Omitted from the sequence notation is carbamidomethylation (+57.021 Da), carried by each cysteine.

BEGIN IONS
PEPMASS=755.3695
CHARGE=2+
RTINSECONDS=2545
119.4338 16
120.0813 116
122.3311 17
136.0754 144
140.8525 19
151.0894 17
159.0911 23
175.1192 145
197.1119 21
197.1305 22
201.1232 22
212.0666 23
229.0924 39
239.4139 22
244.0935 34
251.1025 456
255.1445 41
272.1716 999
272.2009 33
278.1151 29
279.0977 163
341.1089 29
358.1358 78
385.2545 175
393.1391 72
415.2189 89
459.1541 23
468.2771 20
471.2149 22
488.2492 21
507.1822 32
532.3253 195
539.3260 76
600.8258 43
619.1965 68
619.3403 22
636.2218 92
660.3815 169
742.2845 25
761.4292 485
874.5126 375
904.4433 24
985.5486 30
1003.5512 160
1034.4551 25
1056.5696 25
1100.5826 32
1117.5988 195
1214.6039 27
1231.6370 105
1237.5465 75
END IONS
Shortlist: {"DYNNELTQFLPR": "99%"}
Chemical formula: C67H100N18O22 | Calculated mass: 1508.7260 Da | Bonds covered: 10 of 11 | Protein: PDZ domain-containing protein 11 (PDZD11, Q5EBL8) | Protein positions: 35-46 | Neutral mass: 1508.724 Da
Fragment assignments:
* 120.0813 = immonium F
* 136.0754 = immonium Y
* 175.1192 = y1
* 229.0924 = internal-NN
* 244.0935 = internal-NE
* 251.1025 = a2
* 255.1445 = y2-NH3
* 272.1716 = y2
* 278.1151 = internal-YN
* 279.0977 = b2
* 358.1358 = internal-NNE
* 385.2545 = y3
* 393.1391 = b3
* 507.1822 = b4
* 532.3253 = y4
* 619.1965 = b5-NH3
* 636.2218 = b5
* 660.3815 = y5
* 761.4292 = y6
* 874.5126 = y7
* 985.5486 = y8-H2O
* 1003.5512 = y8
* 1100.5826 = y9-NH3
* 1117.5988 = y9
* 1214.6039 = y10-NH3
* 1231.6370 = y10

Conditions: The sample under study is from Homo sapiens. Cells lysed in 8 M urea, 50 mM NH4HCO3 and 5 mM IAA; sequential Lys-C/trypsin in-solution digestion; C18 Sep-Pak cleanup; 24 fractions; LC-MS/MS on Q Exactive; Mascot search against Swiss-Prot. Recorded for this sample: run type: fraction series; strain: Hep3B; material: cells; health: hepatocellular carcinoma; method: Q Exactive, data-dependent LC-MS/MS; fraction: fraction 8. The data were collected using HCD fragmentation.